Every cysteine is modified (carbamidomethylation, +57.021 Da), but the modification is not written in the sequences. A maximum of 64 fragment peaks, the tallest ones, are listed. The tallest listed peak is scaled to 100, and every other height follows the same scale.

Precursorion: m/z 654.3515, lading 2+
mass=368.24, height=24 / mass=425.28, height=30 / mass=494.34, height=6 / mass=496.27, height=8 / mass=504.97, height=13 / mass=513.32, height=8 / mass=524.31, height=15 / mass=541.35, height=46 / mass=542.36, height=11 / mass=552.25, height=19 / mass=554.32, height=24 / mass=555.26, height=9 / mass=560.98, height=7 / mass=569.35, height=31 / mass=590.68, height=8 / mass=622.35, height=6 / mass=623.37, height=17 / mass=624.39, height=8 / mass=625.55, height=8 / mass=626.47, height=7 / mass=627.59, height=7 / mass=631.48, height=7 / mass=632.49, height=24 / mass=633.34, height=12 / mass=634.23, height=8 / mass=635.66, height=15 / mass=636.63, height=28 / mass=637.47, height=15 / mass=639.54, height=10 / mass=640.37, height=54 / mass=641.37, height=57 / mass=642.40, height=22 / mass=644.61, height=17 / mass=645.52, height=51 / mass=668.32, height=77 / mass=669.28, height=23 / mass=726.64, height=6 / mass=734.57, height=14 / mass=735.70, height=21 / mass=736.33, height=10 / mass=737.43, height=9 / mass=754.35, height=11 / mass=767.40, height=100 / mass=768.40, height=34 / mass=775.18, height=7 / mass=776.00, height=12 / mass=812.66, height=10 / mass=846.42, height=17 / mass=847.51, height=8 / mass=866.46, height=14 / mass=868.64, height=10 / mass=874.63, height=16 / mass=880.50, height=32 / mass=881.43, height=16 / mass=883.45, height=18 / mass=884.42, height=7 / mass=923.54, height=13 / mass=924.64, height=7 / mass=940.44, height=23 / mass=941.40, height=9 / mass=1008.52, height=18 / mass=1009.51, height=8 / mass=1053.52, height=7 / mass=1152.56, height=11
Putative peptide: GLEQLVNEGLVH, confident, 99%
Explained intensity: 65%
Bonds covered: 10 of 11
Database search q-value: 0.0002
Organism: Ceratopteris richardii
Residues the ladder does not order: G1-L2
Fragment annotation: 368.24: y3 | 425.28: y4 | 504.97: y9++ | 513.32: a5 | 524.31: b5-NH3 | 541.35: b5 | 542.36: b5 13C | 554.32: y5 | 555.26: y5 13C | 569.35: y10++ | 622.35: b6-H2O | 623.37: b6-NH3 | 624.39: b6-NH3 13C | 640.37: b6 | 645.52: precursor-H2O++ | 668.32: y6 | 669.28: y6 13C | 736.33: b7-H2O | 754.35: b7 | 767.40: y7 | 768.40: y7 13C | 866.46: b8-NH3 | 880.50: y8 | 881.43: y8 13C | 883.45: b8 | 884.42: b8 13C | 923.54: b9-NH3 | 924.64: b9-NH3 13C | 940.44: b9 | 941.40: b9 13C | 1008.52: y9 | 1009.51: y9 13C | 1053.52: b10 | 1152.56: b11

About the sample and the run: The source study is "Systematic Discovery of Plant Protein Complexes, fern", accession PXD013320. In terms of species, the sample is from Ceratopteris richardii. Native protein complexes of fern (Ceratopteris richardii) frond extract were separated by size exclusion chromatography to profile co-fractionating proteins. Runs are consecutive fractions of a single separation, with no treatment comparison. Sample details: run type: fraction series; material: frond extract; extract: native extract, size exclusion chromatography. The protein sample was treated with trypsin for digestion. For these measurements the instrument was Orbitrap Fusion. Fragment m/z values are accurate only to about 0.5.